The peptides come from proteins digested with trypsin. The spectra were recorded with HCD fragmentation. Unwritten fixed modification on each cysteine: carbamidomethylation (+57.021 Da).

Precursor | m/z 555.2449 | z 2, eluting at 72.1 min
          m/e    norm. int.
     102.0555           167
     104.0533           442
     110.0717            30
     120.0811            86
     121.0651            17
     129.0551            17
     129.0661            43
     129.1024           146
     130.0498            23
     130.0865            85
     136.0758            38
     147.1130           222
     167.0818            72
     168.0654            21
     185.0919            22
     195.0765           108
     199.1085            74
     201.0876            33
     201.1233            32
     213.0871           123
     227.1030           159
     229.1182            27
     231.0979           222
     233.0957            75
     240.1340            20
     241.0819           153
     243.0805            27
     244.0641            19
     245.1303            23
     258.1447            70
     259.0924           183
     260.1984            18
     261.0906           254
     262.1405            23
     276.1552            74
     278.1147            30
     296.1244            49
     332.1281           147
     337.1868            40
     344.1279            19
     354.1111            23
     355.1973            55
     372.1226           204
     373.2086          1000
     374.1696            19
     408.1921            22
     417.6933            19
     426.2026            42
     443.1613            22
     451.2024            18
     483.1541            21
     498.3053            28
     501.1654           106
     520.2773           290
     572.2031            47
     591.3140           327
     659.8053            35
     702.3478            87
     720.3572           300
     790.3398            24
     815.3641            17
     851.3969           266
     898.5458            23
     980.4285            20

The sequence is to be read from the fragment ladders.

Precursor m/z = 555.2449, charge = 2+, neutral mass = 1108.475 Da.

y ladder from the C-terminus, baseline water + proton = 19.018:
y1 147.1130: +128.0952 = K
y2 276.1552: +129.0422 = E
y3 373.2086: +97.0534 = P
y4 520.2773: +147.0687 = F
y5 591.3140: +71.0367 = A
y6 720.3572: +129.0432 = E
y7 851.3969: +131.0397 = M
From the last y ion up to MH+: 258.09 = perhaps E + E

These singly charged ions give only part of the sequence: <gap 258.09>MEAFPEK.

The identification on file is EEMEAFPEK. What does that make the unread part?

Gap 258.09 -> EE (258.085)
Peptide mass: 1108.475 Da (calculated).

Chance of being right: 99%
Assigned peaks: a1 102.0555; Imm-M 104.0533; Imm-F 120.0811; y1-18 129.1024; y1-17 130.0865; y1 147.1130; internal-PE-28 199.1085; internal-EA 201.0876; internal-PE 227.1030; a2 231.0979; internal-EM-28 233.0957; b2-18 241.0819; internal-EM-18 243.0805; internal-FP 245.1303; y2-18 258.1447; b2 259.0924; internal-EM 261.0906; y2 276.1552; internal-MEA 332.1281; y3-18 355.1973; b3-18 372.1226; y3 373.2086; internal-FPE 374.1696; y7-17^2 417.6933; y7^2 426.2026; b4-18 501.1654; y4 520.2773; b5-18 572.2031; y5 591.3140; y6-18 702.3478; y6 720.3572; y7 851.3969